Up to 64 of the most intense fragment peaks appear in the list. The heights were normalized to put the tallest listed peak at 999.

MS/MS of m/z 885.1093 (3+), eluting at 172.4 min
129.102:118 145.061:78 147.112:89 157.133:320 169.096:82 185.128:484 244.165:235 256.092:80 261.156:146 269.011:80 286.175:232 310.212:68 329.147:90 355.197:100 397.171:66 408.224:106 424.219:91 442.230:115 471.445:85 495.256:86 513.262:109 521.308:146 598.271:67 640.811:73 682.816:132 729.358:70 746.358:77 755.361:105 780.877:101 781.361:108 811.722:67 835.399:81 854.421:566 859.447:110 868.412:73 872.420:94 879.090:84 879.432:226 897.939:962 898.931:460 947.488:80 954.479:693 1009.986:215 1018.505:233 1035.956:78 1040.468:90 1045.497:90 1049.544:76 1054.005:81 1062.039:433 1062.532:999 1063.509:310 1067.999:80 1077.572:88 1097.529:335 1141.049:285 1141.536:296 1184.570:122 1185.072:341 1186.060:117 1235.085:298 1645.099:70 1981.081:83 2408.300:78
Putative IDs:
1) IATSSASQLSPTELTEMRNDLFNK (confidence 99%)
Chemical formula: C112H185N31O41S
Theoretical neutral mass: 2652.3065 Da
Taxon: Homo sapiens
Annotation: y1-18 at 129.102; y1 at 147.112; a2 at 157.133; b2 at 185.128; y2 at 261.156; b3 at 286.175; b4-18 at 355.197; y3 at 408.224; b5-18 at 442.230; b6-18 at 513.262; y4 at 521.308; b8 at 746.358; y12^2 at 755.361; y14^2 at 854.421; b9 at 859.447; precursor-18^3 at 879.090; precursor-17^3 at 879.432; y15^2 at 897.939; y16^2 at 954.479; y17-17^2 at 1009.986; y17^2 at 1018.505; y18^2 at 1062.039; y18^2+i at 1062.532; y19^2 at 1097.529; y20^2 at 1141.049; y21^2 at 1184.570; y22^2 at 1235.085

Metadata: The sample comes from Homo sapiens. Recorded for this sample: material: colorectal tissue, microdissected cells (FFPE); clinical group: adenoma. For these spectra the fragmentation method was HCD.